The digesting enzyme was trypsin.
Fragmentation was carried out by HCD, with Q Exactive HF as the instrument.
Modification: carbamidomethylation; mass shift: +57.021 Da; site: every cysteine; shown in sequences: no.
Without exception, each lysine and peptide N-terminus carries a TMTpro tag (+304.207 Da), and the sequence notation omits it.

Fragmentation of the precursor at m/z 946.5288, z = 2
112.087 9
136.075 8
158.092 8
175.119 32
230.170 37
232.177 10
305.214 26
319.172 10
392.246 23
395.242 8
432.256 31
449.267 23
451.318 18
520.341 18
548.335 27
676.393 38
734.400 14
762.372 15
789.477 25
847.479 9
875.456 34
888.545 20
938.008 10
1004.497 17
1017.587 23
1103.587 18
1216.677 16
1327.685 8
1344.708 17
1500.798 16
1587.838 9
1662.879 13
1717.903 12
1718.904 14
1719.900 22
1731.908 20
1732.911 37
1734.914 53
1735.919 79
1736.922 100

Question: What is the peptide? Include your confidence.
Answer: SGVQLVELSNEIGSR - 99%

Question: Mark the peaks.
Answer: b4 at 676.393, y8 at 875.456, y1 at 175.119, y4 at 432.256, b3 at 548.335, intact tag at 305.214, b5 at 789.477, b1 at 392.246, b7 at 1017.587, b2 at 449.267, b6 at 888.545, a3 at 520.341, y9 at 1004.497, y12 at 1344.708, y14 at 1500.798, y7 at 762.372, prec-NH3^2 at 938.008, y3 at 319.172, imm(R-NH3) at 112.087, y12-NH3 at 1327.685, y1-NH3 at 158.092

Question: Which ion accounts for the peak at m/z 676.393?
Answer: m/z 676.393 is due to b4, that is, the first 4 residues (SGVQ), charge 1+.

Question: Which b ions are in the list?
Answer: b1, b2, b3, b4, b5, b6 and b7.

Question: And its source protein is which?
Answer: N-terminal acetyltransferase B complex auxiliary subunit NAA25 (NAA25, F4KEY9), residues 703 to 717; the same sequence is also encoded elsewhere (other genes: 6).